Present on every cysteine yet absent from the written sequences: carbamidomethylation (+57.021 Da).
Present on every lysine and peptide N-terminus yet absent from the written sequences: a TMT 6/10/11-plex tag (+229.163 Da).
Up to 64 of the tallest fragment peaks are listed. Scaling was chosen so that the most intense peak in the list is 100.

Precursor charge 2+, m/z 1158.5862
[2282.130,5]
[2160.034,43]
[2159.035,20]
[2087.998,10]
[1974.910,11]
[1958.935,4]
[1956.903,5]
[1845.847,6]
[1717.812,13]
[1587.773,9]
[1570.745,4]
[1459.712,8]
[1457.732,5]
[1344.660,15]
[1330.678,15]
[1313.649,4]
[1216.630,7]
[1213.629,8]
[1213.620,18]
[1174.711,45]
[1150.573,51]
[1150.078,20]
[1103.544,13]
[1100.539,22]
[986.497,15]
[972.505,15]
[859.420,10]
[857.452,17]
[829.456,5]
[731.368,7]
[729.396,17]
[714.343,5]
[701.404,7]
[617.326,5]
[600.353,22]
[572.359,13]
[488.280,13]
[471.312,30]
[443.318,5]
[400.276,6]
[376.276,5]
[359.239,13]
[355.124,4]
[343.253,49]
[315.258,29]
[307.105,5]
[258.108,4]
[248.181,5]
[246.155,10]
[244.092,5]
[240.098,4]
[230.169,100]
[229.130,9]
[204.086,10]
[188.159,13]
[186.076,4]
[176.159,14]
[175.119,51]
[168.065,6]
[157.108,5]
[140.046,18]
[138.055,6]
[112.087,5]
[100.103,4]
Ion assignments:
mz,ion
112.087,imm. R-NH3
157.108,y1-H2O
175.119,y1
229.130,y2-NH3
230.169,cleaved tag
240.098,QE-H2O internal
244.092,EN internal
246.155,y2
258.108,QE internal
315.258,a1
343.253,b1
359.239,y3
443.318,a2
471.312,b2
488.280,y4
572.359,a3
600.353,b3
617.326,y5
701.404,a4
714.343,y6-NH3
729.396,b4
731.368,y6
829.456,a5
857.452,b5
859.420,y7
972.505,y8
986.497,b6
1100.539,b7
1103.544,y9
1150.078,precursor-NH3²⁺
1150.573,precursor-NH3²⁺ M+1
1213.629,b8
1216.630,y10
1313.649,y11-NH3
1330.678,y11
1344.660,b9
1457.732,b10
1459.712,y12
1570.745,y13-NH3
1587.773,y13
1845.847,y15
1956.903,y16-NH3
Proposed peptide: LQEEQENLMLQNEEIAR
Certainty: 0.99
Modified residues: only the fixed ones
Calculated mass: 2315.1630 Da
Precursor mass error: -2.2 ppm
Bond coverage: 16 of 16
Precursor neutral mass: 2315.158 Da

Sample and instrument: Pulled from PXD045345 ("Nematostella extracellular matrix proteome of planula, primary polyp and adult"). The sample was prepared from Nematostella vectensis. The sample: material: decellularized mesoglea (extracellular matrix). Protease: trypsin. Spectra from Q Exactive.